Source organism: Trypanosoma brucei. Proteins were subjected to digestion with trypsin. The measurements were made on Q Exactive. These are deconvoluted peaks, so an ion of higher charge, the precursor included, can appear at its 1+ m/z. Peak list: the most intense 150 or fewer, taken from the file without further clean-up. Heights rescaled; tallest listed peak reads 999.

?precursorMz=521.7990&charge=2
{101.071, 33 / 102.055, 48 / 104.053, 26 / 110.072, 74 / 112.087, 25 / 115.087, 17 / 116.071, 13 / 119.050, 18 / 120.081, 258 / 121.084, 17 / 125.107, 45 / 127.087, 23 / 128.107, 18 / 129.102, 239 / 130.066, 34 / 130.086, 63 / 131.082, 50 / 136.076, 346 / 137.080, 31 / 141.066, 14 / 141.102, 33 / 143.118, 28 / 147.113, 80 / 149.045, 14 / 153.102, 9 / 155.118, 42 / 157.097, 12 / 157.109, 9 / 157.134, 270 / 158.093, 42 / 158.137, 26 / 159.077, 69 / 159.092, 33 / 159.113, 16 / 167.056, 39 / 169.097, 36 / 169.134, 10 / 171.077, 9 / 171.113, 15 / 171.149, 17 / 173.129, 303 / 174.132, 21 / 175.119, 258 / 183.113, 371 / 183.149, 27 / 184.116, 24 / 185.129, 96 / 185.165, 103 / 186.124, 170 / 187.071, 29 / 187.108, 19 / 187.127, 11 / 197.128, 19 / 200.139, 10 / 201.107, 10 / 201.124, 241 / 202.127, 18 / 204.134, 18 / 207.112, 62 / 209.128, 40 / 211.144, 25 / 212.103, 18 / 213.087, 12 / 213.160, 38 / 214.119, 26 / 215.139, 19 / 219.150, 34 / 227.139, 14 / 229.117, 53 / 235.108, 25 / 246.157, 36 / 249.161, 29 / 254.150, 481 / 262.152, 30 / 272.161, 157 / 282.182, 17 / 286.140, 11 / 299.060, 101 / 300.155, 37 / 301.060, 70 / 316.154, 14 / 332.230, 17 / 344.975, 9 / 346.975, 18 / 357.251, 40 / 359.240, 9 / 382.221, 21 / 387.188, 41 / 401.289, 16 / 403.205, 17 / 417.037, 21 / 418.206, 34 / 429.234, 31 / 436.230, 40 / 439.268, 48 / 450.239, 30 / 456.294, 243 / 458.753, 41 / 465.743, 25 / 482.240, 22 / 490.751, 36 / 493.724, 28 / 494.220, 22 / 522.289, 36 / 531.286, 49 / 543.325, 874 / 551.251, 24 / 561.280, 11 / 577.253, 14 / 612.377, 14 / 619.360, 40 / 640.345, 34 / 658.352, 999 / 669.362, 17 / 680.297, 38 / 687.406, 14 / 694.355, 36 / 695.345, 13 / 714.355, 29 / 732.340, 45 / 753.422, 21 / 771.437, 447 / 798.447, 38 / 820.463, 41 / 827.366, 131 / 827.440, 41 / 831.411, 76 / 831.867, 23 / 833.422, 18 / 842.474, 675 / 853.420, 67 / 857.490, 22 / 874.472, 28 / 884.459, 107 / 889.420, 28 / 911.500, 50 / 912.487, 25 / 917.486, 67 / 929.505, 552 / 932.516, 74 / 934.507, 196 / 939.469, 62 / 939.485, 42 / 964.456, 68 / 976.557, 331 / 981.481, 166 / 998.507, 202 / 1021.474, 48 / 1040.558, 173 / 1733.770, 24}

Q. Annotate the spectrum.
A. 175.119 [y1], 246.157 [y2], 359.240 [y3], 456.294 [y4], 543.325 [y5], 658.352 [y6], 771.437 [y7], 842.474 [y8], 929.505 [y9], 201.124 [b2], 272.161 [b3], 157.109 [y1-H2O], 158.093 [y1-NH3], 439.268 [y4-NH3], 640.345 [y6-H2O], 753.422 [y7-H2O], 911.500 [y9-H2O], 912.487 [y9-NH3], 183.113 [b2-H2O], 254.150 [b3-H2O], 173.129 [a2], 131.082 [internal SA-CO], 141.066 [internal SA-H2O], 157.134 [internal AL-CO], 159.077 [internal SA], 183.149 [internal PL-CO], 185.129 [internal AL], 211.144 [internal PL], 229.117 [internal LD], 282.182 [internal PLA], 300.155 [internal ALD], 387.188 [internal SALD], 112.087 [immonium R-NH3], 158.137 [internal AL-CO isotope], 174.132 [a2 isotope], 184.116 [b2-H2O isotope], 202.127 [b2 isotope]

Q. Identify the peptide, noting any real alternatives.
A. LSALDSPLAR [99%]

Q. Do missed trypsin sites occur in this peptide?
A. Missed cleavages: none.

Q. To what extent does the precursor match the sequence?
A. We calculate m/z 521.7982, so the error is +1.5 ppm.

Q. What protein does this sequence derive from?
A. Palmitoyltransferase (Tb11.02.4090, Q385E7), residues 116 to 125.